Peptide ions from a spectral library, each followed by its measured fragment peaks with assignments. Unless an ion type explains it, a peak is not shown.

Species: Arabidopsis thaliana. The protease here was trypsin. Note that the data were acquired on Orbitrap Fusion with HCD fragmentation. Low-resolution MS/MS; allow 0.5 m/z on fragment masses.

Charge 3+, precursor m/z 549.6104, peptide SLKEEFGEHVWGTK
201.1 : 14% (b2) | 231.1 : 12% (y2-NH3) | 248.2 : 15% (y2) | 305.2 : 24% (y3) | 364.4 : 35% (y6²⁺) | 429.1 : 14% (y7²⁺)
457.1 : 9% (y8²⁺) | 458.2 : 16% (b4) | 483.2 : 100% (y12³⁺) | 491.3 : 48% (y4) | 492.3 : 20% (y4 isotope) | 520.4 : 8% (b9-H2O²⁺)
529.1 : 17% (b9²⁺) | 530.6 : 35% (y9²⁺) | 543.9 : 13% (prec-H2O³⁺) | 586.2 : 8% (y10-H2O²⁺) | 587.2 : 23% (b5) | 590.3 : 37% (y5)
595.5 : 9% (y10²⁺) | 659.7 : 39% (y11²⁺) | 700.2 : 9% (b12²⁺) | 723.8 : 51% (y12²⁺) | 727.3 : 37% (y6) | 728.4 : 13% (y6 isotope)
913.3 : 21% (y8) | 914.3 : 14% (y8 isotope) | 920.5 : 16% (b8) | 921.4 : 10% (b8 isotope) | 1060.4 : 14% (y9) | 1061.4 : 11% (y9 isotope)
1189.5 : 8% (y10)
Probability correct: 99%

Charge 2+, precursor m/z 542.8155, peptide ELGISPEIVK
215.1 : 54% (a2) | 225.1 : 21% (b2-H2O) | 243.2 : 11% (b2) | 246.1 : 9% (y2) | 282.1 : 4% (b3-H2O) | 300.1 : 9% (b3)
359.4 : 7% (y3) | 395.2 : 6% (b4-H2O) | 413.3 : 4% (b4) | 482.3 : 9% (b5-H2O) | 488.3 : 5% (y4) | 585.4 : 44% (y5)
586.4 : 18% (y5 isotope) | 597.3 : 4% (b6) | 654.4 : 9% (y6-H2O) | 672.5 : 100% (y6) | 673.4 : 39% (y6 isotope) | 785.5 : 6% (y7)
842.5 : 70% (y8) | 843.5 : 31% (y8 isotope)
Probability correct: 99%

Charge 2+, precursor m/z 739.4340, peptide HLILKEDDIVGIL
245.1 : 17% (y2) | 251.2 : 100% (b2) | 477.1 : 25% (b4) | 946.5 : 25% (b8-H2O) | 964.6 : 54% (b8) | 1077.8 : 18% (b9)
1176.8 : 31% (b10) | 1177.8 : 25% (b10 isotope) | 1227.8 : 23% (y11) | 1233.6 : 82% (b11) | 1234.7 : 19% (b11 isotope)
Probability correct: 99%

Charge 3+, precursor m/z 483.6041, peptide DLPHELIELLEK
201.1 : 100% (a2) | 229.0 : 20% (b2) | 232.1 : 12% (b4²⁺) | 258.1 : 11% (y2-H2O) | 276.2 : 28% (y2) | 353.5 : 19% (b6²⁺)
389.1 : 20% (y3) | 502.3 : 38% (y4) | 503.2 : 17% (y4 isotope) | 562.4 : 25% (y9²⁺) | 611.0 : 15% (y10²⁺) | 947.5 : 11% (b8)
986.6 : 55% (y8)
Probability correct: 99%

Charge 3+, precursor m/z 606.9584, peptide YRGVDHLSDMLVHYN
296.0 : 13% (y2) | 364.6 : 100% (b6²⁺) | 421.2 : 13% (b7²⁺) | 433.2 : 42% (y3) | 464.6 : 20% (b8²⁺) | 522.4 : 74% (b9²⁺)
573.2 : 18% (b5-H2O) | 587.8 : 38% (b10²⁺) | 591.3 : 86% (b5) | 592.4 : 17% (b5 isotope) | 644.8 : 28% (b11²⁺) | 645.4 : 35% (y5)
693.9 : 58% (b12²⁺) | 728.4 : 13% (b6) | 891.3 : 18% (y7)
Probability correct: 99%